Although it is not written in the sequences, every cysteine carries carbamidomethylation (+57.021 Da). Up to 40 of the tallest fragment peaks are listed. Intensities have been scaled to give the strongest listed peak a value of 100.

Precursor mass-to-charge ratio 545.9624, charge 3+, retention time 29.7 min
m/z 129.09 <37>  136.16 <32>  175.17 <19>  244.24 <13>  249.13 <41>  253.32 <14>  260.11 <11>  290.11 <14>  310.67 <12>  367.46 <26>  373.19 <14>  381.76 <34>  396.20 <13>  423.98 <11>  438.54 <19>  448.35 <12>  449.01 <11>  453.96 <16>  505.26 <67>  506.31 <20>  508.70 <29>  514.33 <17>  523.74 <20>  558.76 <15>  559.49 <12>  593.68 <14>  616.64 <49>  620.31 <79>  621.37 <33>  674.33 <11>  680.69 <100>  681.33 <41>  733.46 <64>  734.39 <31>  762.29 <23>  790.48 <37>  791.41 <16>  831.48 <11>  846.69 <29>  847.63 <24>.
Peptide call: LYKDGNVLIDSKDR
Confidence: very strong, 99%
Molecular formula: C71H118N20O24
Calculated monoisotopic mass: 1634.8628 Da
Precursor error: +1.6 ppm
Intensity explained: 68%
Cleavages seen: 10 of 13
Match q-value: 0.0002
Measured neutral mass: 1634.865 Da
Order not fixed by the main ion series: G5-V7, S11-K12
Fragment ions: 680.69 y12²⁺; 620.31 y5; 505.26 y4; 733.46 y6; 616.64 y11²⁺; 249.13 a2; 790.48 b7; 621.37 y5 M+1; 136.16 immonium Y; 734.39 y6 M+1; 508.70 b9²⁺ or y13³⁺; 762.29 y13²⁺; 506.31 y4 M+1; 175.17 y1; 791.41 b7 M+1; 558.76 y10²⁺; 253.32 y4²⁺; 290.11 y2; 373.19 y10³⁺; 396.20 b7²⁺; 310.67 y5²⁺; 423.98 y7²⁺; 674.33 b6-NH3 or b12²⁺

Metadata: The biological source of the sample is Methylorubrum extorquens PA1. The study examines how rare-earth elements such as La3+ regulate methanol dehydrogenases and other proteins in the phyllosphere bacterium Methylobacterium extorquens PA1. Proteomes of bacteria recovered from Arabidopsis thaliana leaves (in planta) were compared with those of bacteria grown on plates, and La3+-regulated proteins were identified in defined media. Experimental condition: strain: PA1; material: bacterial cells. Digestion protease: trypsin. Spectra were acquired by HCD fragmentation; the instrument was Orbitrap Fusion. Low-resolution MS/MS; allow 0.5 m/z on fragment masses.